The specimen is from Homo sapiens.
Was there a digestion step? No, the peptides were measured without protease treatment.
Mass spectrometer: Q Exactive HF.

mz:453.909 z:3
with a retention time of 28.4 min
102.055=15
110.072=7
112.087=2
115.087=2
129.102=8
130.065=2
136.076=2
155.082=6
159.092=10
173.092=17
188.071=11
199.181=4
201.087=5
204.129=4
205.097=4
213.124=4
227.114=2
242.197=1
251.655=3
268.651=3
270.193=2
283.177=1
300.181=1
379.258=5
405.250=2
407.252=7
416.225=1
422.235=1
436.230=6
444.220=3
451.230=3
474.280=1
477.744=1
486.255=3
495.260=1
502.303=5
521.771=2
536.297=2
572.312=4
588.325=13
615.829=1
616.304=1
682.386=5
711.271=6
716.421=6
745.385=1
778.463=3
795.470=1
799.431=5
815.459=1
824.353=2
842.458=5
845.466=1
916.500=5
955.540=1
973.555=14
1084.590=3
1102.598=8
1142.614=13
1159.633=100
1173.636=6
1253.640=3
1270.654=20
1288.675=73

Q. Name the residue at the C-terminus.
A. The residue is tryptophan (W).

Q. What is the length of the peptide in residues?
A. Length: 11 residues.

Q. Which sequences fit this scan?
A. AESRAEKNRLW (prob. 0.99)

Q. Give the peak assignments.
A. 102.055 E immonium, 112.087 R-NH3 immonium, 159.092 W immonium, 173.092 a2, 201.087 b2, 205.097 y1, 242.197 internal-RL-CO, 270.193 internal-RL, 416.225 a4, 444.220 b4, 474.280 y3, 521.771 b9++, 588.325 y4, 716.421 y5, 845.466 y6, 916.500 y7, 1142.614 y9-NH3, 1159.633 y9, 1270.654 y10-H2O, 1288.675 y10